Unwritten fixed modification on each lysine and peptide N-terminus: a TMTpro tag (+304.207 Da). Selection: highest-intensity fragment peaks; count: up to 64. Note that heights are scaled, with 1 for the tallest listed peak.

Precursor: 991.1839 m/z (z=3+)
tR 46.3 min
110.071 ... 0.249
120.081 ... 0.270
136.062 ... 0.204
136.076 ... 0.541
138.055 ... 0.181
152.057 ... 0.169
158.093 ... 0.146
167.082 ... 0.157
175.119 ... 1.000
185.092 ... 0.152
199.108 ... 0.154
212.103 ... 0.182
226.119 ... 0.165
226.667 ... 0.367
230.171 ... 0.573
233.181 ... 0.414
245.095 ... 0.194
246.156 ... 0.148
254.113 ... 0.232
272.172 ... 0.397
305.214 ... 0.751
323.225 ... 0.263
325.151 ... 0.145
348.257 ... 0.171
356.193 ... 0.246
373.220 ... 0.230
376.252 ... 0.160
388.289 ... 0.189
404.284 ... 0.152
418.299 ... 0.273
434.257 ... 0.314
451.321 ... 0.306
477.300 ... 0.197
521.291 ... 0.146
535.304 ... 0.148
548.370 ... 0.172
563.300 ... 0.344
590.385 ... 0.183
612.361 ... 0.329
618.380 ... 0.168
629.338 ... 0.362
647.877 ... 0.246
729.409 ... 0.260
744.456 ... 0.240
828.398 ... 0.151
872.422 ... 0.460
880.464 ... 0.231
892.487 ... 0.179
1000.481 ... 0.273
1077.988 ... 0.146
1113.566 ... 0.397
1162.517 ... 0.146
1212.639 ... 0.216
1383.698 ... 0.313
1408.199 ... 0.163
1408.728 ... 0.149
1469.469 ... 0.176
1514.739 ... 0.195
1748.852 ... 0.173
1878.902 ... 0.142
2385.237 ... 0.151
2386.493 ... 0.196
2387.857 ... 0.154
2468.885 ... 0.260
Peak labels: [(175.12, "y1+"), (373.22, "y3+"), (629.34, "y6+"), (872.42, "y9+"), (1000.48, "y10+"), (1113.57, "y11+"), (1212.64, "y12+"), (1383.70, "y14+"), (1514.74, "y15+"), (1748.85, "y17+"), (434.26, "b1+"), (563.30, "b2+"), (612.36, "b5++"), (647.88, "b6++"), (729.41, "b7++"), (880.46, "b10++"), (158.09, "y1-NH3+"), (356.19, "y3-NH3+"), (535.30, "a2+"), (136.08, "immonium Y"), (305.21, "cleaved tag")]
Proposed sequence: EEVKEAYMGNVLQGGEGQAPTR
Assignment confidence: 0.99
Calculated mass: 2970.5366 Da | Precursor error: -2.3 ppm | Bond coverage: 13 of 21 | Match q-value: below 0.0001 | Protein's organism: Homo sapiens | Measured neutral mass: 2970.530 Da

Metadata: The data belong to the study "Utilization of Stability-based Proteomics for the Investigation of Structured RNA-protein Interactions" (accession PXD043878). Sample species: Homo sapiens. Experimental condition: strain: LNCaP; material: nuclear lysate. Peptides were generated by digestion with trypsin. Instrument used: Orbitrap Exploris 480. Fragmentation used: HCD.